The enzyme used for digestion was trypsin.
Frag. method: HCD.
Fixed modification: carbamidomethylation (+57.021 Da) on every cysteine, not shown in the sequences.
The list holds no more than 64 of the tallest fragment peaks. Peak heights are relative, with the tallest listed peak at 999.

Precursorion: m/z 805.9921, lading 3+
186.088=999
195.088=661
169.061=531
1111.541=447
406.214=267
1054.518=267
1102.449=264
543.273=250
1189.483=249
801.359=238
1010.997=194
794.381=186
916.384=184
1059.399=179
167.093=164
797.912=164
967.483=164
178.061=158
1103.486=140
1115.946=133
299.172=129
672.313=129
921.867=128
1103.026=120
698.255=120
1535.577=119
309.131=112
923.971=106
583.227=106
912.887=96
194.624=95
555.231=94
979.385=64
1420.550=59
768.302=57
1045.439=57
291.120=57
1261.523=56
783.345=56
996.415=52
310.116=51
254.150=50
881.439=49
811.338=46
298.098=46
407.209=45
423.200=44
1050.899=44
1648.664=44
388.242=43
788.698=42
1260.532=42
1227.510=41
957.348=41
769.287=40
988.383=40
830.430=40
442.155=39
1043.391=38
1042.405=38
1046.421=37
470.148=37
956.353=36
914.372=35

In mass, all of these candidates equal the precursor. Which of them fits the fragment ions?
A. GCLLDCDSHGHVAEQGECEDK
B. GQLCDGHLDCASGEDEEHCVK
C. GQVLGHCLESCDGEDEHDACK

B

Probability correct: 99%
Fragment annotation: {"167.093": "internal GH-CO", "169.061": "b2-NH3", "186.088": "b2", "195.088": "internal GH", "298.098": "internal HC", "299.172": "b3", "310.116": "internal DGH", "406.214": "y3", "423.200": "internal DGHL", "470.148": "internal CDGH", "543.273": "y4", "672.313": "y5", "768.302": "b7", "783.345": "y6-H2O", "801.359": "y6", "916.384": "y7", "921.867": "y16 2+", "979.385": "y17 2+", "996.415": "b9", "1045.439": "y8", "1050.899": "y18-NH3 2+", "1059.399": "y18 2+", "1102.449": "y9", "1115.946": "y19 2+", "1189.483": "y10", "1260.532": "y11", "1420.550": "y12", "1535.577": "y13", "1648.664": "y14"}